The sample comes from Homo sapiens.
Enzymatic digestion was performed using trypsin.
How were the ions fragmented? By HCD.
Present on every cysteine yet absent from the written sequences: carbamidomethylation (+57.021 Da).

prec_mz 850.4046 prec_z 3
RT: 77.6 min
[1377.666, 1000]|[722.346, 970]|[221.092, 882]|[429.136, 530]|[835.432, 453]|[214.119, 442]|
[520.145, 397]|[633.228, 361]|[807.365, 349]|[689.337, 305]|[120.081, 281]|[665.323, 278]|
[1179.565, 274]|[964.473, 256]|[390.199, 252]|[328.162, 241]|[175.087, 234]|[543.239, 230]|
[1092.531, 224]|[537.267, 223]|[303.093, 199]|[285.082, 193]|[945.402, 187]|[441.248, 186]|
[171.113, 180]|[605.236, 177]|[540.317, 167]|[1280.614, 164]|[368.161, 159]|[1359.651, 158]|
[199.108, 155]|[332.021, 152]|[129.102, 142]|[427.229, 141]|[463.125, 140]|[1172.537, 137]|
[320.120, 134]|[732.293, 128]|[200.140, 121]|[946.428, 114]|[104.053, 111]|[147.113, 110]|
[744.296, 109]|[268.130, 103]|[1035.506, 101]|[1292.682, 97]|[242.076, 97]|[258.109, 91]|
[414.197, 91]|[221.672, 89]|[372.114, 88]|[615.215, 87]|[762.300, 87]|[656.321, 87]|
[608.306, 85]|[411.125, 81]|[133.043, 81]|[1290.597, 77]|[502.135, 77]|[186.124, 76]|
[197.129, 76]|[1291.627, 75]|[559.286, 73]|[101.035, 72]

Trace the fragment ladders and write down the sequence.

In neutral form, the 3+ precursor at m/z 850.4046 has a mass of 2548.192 Da.

Starting from water plus a proton (19.018), the y series reads from the C-terminus:
y1 147.113: +128.095 = K
y(n) 390.199: +243.086 = a gap, perhaps D + Q, or E + N, or G + W
y(n) 537.267: +147.068 = F
y(n) 608.306: +71.039 = A
y(n) 665.323: +57.017 = G
y(n) 722.346: +57.023 = G
y(n) 835.432: +113.086 = L/I
y(n) 964.473: +129.041 = E
y(n) 1035.506: +71.033 = A
y(n) 1092.531: +57.025 = G
y(n) 1179.565: +87.034 = S
y(n) 1280.614: +101.049 = T
y(n) 1377.666: +97.052 = P
Intact peptide (MH+) less the final y ion: 1171.53 = a stretch of undetermined residues

The b ladder begins at 1.007 (a proton) and is read from the N-terminus:
b1 101.035: +100.028 = G with the terminal +43.01
b3 303.093: +202.058 = a gap, perhaps A + M, or D + S
b4 463.125: +160.032 = C(+57.02)
b5 520.145: +57.020 = G
b6 633.228: +113.083 = L/I
b7 732.293: +99.065 = V
b9 945.402: +213.109 = a gap, perhaps G + R, or N + V
b11 1172.537: +227.135 = a gap, perhaps A + R, or L/I + N, or Q + V

Result: (carb)-G{202.058}CGLV{213.109}{227.135}PTSGAELGGAF{243.086}K, incomplete where a mass is shown. Mass does not tell L from I, so L stands for either.

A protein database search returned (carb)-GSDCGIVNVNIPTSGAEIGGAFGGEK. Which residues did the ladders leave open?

SD accounts for the 202.058 gap (calc. 202.059).
NV accounts for the 213.109 gap (calc. 213.111).
NI accounts for the 227.135 gap (calc. 227.127).
GGE accounts for the 243.086 gap (calc. 243.086).
Calculated mass 2548.186 Da; observed 2548.192 Da.

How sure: 99%
Peak assignments: 101.035 b1, 120.081 immonium F, 129.102 y1-H2O, 133.043 immonium C(cam), 147.113 y1, 171.113 internal GI, 186.124 internal VN-CO, 199.108 internal PT, 214.119 internal VN, 258.109 internal GAE, 285.082 b3-H2O, 303.093 b3, 328.162 internal NVN, 390.199 y4, 414.197 internal PTSGA, 427.229 internal VNVN, 441.248 internal NVNI, 463.125 b4, 502.135 b5-H2O, 520.145 b5, 537.267 y5, 543.239 internal PTSGAE, 605.236 a6, 608.306 y6, 615.215 b6-H2O, 633.228 b6, 665.323 y7, 689.337 y15++, 722.346 y8, 732.293 b7, 835.432 y9, 945.402 b9, 964.473 y10, 1035.506 y11, 1092.531 y12, 1172.537 b11, 1179.565 y13, 1280.614 y14, 1359.651 y15-H2O, 1377.666 y15